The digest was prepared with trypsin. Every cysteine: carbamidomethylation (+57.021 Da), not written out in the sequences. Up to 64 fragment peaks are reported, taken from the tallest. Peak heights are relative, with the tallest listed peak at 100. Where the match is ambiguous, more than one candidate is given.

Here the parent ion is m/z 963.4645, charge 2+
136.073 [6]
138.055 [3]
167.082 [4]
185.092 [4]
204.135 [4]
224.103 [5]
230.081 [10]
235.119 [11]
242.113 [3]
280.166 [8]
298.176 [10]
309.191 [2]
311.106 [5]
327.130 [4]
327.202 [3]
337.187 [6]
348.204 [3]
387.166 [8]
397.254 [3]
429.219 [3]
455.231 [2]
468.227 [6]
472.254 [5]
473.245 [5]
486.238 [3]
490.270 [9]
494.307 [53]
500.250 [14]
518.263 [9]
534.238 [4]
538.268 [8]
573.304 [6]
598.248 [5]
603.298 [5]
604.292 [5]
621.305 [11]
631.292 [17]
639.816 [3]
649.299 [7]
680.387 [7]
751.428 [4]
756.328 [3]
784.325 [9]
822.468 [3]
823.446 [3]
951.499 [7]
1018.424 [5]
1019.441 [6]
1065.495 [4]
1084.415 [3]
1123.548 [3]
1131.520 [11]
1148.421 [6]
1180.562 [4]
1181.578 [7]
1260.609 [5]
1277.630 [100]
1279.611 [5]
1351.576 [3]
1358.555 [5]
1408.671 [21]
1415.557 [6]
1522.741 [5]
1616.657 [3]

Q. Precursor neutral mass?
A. 1924.914 Da = 2 × (m/z − 1.00728).

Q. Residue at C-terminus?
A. Lysine [K].

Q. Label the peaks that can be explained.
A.
1277.630,y12
494.307,y4
1408.671,y13
631.292,b6-18
500.250,b5-18
235.119,internal PH
621.305,a6
298.176,internal PSL
518.263,b5
387.166,b4-18
280.166,internal PSL-18
680.387,y5
951.499,y8
649.299,b6
136.073,immonium Y
1260.609,y12-17
224.103,internal GPS-18
1180.562,y11
185.092,internal PS
327.130,internal PGGD
751.428,y6
167.082,internal PS-18
429.219,internal PSLM
1123.548,y10
242.113,internal GPS
348.204,internal PHI
822.468,y7
397.254,y3

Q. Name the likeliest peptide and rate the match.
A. YGPSLMPGGDEAAWPHIK
Assignment confidence: 0.99

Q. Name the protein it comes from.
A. 6-phosphogluconate dehydrogenase, decarboxylating (SMACR_02832, A0A8S9A005), residues 139 to 156.

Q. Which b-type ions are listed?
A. b5 and b6.

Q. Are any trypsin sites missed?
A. No site was missed.

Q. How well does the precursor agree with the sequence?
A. Referenced to the computed m/z of 963.4644, the error is +0.1 ppm.